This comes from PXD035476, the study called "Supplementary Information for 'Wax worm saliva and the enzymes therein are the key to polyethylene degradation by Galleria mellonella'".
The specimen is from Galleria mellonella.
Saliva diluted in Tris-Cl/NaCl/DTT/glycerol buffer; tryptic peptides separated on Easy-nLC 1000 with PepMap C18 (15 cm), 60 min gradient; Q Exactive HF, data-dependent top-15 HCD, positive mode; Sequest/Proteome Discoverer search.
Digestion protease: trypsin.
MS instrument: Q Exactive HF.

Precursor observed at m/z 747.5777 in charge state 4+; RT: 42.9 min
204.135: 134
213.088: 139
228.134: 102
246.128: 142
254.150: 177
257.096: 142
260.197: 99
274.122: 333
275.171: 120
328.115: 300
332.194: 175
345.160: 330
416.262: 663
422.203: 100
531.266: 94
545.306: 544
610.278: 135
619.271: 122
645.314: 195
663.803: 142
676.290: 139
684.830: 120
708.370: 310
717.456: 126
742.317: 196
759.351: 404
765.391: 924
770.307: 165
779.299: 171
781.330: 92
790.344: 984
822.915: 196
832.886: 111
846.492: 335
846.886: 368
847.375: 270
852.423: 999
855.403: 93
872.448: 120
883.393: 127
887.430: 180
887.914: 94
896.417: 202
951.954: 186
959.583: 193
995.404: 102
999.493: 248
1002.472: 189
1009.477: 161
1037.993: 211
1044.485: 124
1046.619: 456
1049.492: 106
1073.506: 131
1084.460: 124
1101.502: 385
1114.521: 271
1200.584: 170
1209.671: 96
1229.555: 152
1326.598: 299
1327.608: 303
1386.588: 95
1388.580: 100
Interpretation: LC(cam)ALC(cam)QHPDKC(cam)DYPDDFSGYEGALR (99%)
PTMs: carbamidomethylation on C2, carbamidomethylation on C5 and carbamidomethylation on C11 | Calculated mass: 2986.2684 Da | Precursor error: +4.4 ppm | Bond coverage: 12 of 24 | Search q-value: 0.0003 | Protein: Transferrin (LOC113509694, Q6UQ29) | Location: 202-226 | Species: Galleria mellonella | Precursor neutral mass: 2986.282 Da | Order not fixed by the main ion series: L1-C2, L4-H7, P8-Y13, G22-R25
Peak annotations: {"246.13": "a2", "274.12": "b2", "328.12": "int. PDD", "345.16": "b3", "416.26": "y4", "545.31": "y5", "663.80": "y12^2", "708.37": "y6", "765.39": "y7", "852.42": "y8", "855.40": "a7", "883.39": "b7", "999.49": "y9", "1114.52": "y10", "1229.56": "y11", "1326.60": "y12", "1327.61": "y12 isotope"}